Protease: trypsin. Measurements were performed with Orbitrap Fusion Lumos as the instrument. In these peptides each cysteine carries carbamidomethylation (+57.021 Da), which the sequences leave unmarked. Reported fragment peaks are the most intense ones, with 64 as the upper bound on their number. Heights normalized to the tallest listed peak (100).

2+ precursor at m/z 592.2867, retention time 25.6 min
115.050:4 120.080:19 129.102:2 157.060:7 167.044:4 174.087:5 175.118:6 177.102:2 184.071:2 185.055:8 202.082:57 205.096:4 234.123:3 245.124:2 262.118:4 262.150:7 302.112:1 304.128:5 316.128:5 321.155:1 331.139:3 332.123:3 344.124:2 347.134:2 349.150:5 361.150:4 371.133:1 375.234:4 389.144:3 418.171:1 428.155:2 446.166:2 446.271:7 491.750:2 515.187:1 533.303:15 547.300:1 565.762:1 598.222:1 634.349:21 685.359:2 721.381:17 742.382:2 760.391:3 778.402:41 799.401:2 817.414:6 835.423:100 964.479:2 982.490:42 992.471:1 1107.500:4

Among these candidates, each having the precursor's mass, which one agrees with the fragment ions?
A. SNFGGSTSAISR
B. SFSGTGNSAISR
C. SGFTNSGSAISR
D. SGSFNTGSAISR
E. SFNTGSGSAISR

Choice A (SNFGGSTSAISR). b and y ions with a match: 13 for A, 5 for B, 5 for C, 5 for D and 7 for E.

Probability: 0.99
Peak identities: [(115.050, "int. GG"), (120.080, "Imm-F"), (174.087, "a2+"), (175.118, "y1+"), (177.102, "int. FG-CO"), (184.071, "b2-H2O+"), (185.055, "b2-NH3+"), (202.082, "b2+"), (205.096, "int. FG"), (234.123, "int. NF-CO"), (245.124, "y2-NH3+"), (262.118, "int. NF"), (262.150, "y2+"), (321.155, "a3+"), (331.139, "b3-H2O+"), (332.123, "b3-NH3+"), (349.150, "b3+"), (375.234, "y3+"), (389.144, "b4-NH3+"), (446.166, "b5-NH3+"), (446.271, "y4+"), (491.750, "y10++"), (533.303, "y5+"), (634.349, "y6+"), (721.381, "y7+"), (760.391, "y8-H2O+"), (778.402, "y8+"), (817.414, "y9-H2O+"), (835.423, "y9+"), (964.479, "y10-H2O+"), (982.490, "y10+")]